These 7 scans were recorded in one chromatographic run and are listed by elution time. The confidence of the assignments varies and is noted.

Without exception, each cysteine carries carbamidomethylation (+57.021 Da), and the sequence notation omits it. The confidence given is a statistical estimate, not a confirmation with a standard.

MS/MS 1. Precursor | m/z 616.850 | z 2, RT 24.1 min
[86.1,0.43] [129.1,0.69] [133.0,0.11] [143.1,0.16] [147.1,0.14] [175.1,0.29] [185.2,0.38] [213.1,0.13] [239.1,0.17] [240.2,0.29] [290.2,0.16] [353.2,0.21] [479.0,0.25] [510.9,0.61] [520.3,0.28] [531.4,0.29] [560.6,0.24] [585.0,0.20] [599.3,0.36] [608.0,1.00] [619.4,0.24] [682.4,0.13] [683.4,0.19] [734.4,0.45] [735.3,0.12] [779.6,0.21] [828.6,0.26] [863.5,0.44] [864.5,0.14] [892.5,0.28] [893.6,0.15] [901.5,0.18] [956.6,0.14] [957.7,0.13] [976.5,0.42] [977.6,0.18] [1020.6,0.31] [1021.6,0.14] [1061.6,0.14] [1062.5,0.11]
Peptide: IVKLEM(ox)ENLK
Probability correct: 0.85
Monoisotopic mass: 1231.6846 Da
Matched intensity: 41%
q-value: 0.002
Protein's organism: Toxoplasma gondii
Matched peaks:
129.1 y1-H2O+
147.1 y1+
185.2 a2+
213.1 b2+
510.9 y8++
560.6 y9++
608.0 prec-H2O++
779.6 y6+
892.5 y7+
893.6 y7+ isotope
956.6 b8-NH3+
1020.6 y8+
1021.6 y8+ isotope

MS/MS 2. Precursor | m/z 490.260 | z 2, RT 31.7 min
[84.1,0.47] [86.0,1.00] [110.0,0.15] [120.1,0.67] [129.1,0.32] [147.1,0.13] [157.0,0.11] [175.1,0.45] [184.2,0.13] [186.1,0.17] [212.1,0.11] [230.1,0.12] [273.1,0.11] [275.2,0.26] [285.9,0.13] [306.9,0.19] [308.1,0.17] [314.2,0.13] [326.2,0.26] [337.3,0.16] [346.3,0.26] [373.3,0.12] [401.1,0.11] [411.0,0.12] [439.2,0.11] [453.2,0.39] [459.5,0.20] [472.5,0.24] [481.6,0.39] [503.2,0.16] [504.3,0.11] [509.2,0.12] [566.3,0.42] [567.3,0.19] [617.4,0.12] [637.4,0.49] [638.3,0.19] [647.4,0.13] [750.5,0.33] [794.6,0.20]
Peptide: unknown

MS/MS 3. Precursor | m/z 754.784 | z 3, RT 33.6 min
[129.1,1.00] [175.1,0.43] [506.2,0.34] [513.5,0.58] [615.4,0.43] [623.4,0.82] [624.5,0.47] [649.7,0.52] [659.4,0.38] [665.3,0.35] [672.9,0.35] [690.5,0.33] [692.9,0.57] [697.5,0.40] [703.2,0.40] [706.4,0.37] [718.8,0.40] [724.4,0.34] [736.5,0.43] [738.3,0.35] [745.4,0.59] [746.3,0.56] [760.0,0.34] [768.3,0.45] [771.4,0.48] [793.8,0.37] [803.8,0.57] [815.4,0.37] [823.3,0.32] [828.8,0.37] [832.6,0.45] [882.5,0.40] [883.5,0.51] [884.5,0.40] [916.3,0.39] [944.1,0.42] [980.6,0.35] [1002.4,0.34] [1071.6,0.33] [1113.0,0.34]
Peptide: no confident match

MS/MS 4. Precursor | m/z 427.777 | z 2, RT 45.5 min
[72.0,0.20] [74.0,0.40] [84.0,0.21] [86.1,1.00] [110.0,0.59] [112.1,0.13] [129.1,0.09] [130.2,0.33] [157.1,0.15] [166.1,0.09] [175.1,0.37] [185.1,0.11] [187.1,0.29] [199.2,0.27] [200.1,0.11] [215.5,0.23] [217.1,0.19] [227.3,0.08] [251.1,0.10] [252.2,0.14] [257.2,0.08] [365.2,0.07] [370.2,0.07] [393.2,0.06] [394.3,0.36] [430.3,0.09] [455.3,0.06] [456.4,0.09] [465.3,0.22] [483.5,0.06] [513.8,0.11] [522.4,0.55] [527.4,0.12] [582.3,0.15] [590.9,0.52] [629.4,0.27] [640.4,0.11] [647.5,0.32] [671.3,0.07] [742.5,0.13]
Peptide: LTLAPAIR
Probability correct: 0.70
Matched peaks:
157.1 y1-H2O+
175.1 y1+
187.1 a2+
456.4 y4+
527.4 y5+
640.4 y6+

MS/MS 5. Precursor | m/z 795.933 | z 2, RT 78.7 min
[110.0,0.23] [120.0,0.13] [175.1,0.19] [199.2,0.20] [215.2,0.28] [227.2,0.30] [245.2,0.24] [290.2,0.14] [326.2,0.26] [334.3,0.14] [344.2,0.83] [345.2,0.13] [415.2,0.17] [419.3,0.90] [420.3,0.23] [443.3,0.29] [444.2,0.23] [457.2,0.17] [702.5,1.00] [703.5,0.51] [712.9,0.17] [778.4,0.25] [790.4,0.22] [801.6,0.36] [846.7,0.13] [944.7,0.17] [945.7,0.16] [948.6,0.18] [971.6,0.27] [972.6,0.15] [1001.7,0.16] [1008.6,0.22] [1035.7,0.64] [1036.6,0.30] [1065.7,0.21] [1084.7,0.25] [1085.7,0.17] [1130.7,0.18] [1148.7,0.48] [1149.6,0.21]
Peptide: LLVAEGPAIIEM(ox)YR
Probability correct: 0.75
Matched peaks:
175.1 y1+
199.2 a2+
227.2 b2+
326.2 b3+
1008.6 y8+
1065.7 y9+

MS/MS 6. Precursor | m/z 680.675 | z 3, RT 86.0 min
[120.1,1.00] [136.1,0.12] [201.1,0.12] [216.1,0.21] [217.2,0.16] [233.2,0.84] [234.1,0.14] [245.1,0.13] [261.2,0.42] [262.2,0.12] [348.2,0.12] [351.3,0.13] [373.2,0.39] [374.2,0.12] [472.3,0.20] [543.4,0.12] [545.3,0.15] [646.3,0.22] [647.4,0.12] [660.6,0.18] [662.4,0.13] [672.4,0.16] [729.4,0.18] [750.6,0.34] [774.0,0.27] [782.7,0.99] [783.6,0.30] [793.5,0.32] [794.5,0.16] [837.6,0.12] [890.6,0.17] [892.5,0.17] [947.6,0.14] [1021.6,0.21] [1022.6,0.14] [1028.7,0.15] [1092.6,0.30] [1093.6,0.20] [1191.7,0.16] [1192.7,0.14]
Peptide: no confident match

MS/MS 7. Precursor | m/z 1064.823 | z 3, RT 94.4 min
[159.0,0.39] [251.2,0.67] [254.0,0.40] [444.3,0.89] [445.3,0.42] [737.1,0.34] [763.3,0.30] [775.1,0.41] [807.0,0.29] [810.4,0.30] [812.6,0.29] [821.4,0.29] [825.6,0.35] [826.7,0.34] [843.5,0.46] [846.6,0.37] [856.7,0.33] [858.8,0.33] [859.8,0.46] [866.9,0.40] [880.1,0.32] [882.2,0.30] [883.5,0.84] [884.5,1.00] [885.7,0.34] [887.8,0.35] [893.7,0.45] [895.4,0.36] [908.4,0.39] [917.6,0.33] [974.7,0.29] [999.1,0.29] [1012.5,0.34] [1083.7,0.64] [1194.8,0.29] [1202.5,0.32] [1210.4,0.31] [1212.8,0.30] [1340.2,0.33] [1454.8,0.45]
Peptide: NEEAEAQAAGSIFSFWGGGAEAEPAEAAPAEK
Probability correct: 0.90
Monoisotopic mass: 3191.4320 Da
Matched intensity: 26%
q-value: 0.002
Protein's organism: Toxoplasma gondii
Matched peaks:
159.0 W immonium
444.3 y4+ or b4+
843.5 b8+
883.5 y9+
1012.5 y10+
1083.7 y11+
1212.8 y12+
1454.8 y16+

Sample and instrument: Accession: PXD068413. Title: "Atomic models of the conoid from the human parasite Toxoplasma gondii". Sample origin: Toxoplasma gondii. The digesting enzyme was trypsin. Note that the instrument was Orbitrap Eclipse. MS2 resolution: low (0.5 m/z tolerance).